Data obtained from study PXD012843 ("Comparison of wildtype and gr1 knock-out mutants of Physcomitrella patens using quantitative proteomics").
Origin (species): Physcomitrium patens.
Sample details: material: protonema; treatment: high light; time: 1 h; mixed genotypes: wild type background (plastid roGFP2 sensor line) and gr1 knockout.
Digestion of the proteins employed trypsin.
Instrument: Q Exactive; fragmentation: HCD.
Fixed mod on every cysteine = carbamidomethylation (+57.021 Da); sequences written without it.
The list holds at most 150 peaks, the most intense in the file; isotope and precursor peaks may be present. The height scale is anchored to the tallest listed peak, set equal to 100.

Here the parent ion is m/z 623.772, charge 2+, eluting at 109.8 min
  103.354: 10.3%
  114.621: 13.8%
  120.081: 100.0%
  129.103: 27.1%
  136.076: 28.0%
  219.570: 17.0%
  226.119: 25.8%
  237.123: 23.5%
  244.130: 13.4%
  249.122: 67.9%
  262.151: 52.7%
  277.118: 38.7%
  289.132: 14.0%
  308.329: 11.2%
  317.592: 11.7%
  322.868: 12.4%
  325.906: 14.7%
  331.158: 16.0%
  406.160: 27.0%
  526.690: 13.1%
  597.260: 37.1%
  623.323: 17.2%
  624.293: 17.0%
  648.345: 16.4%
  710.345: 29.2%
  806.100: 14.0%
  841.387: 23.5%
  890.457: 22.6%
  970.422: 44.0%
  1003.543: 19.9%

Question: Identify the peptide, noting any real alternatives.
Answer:
#1 FEEMLYGDSR (firm)

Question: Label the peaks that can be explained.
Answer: 262.151 y2, 597.260 y5, 710.345 y6, 841.387 y7, 970.422 y8, 277.118 b2, 406.160 b3, 249.122 a2, 120.081 imm F, 136.076 imm Y

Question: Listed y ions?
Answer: y2, y5, y6, y7 and y8.

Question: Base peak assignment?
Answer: At m/z 120.081: imm F, corresponding to the immonium ion of phenylalanine.